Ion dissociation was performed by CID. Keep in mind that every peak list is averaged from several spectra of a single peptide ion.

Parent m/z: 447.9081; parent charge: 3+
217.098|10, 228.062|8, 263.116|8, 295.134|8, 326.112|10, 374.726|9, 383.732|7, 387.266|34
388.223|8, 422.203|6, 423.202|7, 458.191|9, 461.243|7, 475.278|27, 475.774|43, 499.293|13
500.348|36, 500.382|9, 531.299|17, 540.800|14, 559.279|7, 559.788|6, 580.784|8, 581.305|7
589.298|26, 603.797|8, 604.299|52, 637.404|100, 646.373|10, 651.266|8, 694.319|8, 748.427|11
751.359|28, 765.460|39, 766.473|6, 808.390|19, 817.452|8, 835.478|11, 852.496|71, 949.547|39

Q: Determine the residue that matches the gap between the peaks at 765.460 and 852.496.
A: The distance between the peaks is 87.036, which fits the residue mass of serine (S), 87.032.

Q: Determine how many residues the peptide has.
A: Residue count: 11.

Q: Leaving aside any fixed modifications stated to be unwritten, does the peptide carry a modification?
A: Nope.

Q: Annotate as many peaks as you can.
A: {"y3 +VIR": 387.266, "y4 +I": 500.348, "y5 +H": 637.404, "y6 +Q": 765.460, "y7 +S": 852.496, "y8 +P": 949.547, "y8 2+": 475.278, "y9 2+ +M": 540.800, "y6-NH3": 748.427, "y6-NH3 2+": 374.726, "y7-NH3": 835.478, "y10-NH3 2+": 589.298, "y6 isotope": 766.473}

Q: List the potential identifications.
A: FNMPSQHIVIR
Confidence: 99%

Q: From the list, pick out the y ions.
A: y3, y4, y5, y6, y7, y8 and y9.

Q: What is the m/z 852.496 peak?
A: m/z 852.496: y7, the last 7 residues (SQHIVIR), charge 1+.

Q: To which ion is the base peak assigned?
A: m/z: 637.404 | Ion: y5 | Description: the last 5 residues (HIVIR), charge 1+